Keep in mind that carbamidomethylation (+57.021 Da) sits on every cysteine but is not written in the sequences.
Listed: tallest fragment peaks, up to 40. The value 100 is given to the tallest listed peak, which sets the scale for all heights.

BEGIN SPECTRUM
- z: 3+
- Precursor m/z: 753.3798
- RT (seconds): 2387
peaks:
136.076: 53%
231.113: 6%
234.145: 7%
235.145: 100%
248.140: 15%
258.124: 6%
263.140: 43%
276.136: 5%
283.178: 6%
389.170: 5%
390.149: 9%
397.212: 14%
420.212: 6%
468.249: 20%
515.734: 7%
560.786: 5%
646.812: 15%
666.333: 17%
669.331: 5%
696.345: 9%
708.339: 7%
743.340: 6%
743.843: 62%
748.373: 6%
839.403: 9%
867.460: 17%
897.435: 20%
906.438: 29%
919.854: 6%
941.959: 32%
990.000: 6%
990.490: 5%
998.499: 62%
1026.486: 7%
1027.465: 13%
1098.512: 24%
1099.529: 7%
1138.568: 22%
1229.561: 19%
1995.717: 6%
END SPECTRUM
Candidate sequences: {"YVLAGNHDHLGN[+0.9840]VSAQIAYSK": "very strong"}
Mass error: +2.1 ppm
Matched intensity: 64%
Bond coverage: 10 of 20
Protein's organism: Homo sapiens
Order not fixed by the main ion series: Y1-V2, G5-L10, G11-N12, S14-Q16, S20-K21
Peak identities: imm. Y (136.076), y2 (234.145), a2 (235.145), b2 (263.140), y3 (397.212), y4 (468.249), b10^2 (560.786), b12^2 (646.812), b13^2 (696.345), b16^2 (839.403), y8 (867.460), y17-H2O^2 (897.435), y17^2 (906.438), y18^2 (941.959), y19-NH3^2 (990.000), y19^2 (998.499), y11 (1138.568)

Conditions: Derived from Homo sapiens. Dissociation method: HCD.